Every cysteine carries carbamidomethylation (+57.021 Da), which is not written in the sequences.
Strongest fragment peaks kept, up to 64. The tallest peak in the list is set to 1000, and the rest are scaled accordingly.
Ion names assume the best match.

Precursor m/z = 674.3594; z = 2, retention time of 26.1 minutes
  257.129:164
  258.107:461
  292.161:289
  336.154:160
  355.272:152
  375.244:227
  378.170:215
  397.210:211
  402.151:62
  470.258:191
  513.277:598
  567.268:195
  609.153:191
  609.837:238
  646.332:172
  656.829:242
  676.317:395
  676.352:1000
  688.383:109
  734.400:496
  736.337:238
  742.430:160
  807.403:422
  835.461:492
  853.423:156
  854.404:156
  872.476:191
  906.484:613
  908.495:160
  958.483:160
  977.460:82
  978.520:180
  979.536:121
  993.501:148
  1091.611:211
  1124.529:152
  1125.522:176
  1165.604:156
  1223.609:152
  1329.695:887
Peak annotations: 835.46 [y7] | 906.48 [y8] | 258.11 [b3] | 513.28 [b6]
Call: ADAALAASVFHFK - 90%
Error: +4.4 ppm
Explained intensity: 20%
Bond coverage: 3 of 12
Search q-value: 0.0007
Protein: Imidazole glycerol phosphate synthase subunit HisF (hisF, A5FFX6)
Position in protein: 219-231
Measured neutral mass: 1346.704 Da

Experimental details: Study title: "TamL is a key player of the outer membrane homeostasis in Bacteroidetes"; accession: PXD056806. Organism: Flavobacterium johnsoniae. Peptides were produced with trypsin as the protease. The instrument was timsTOF Pro.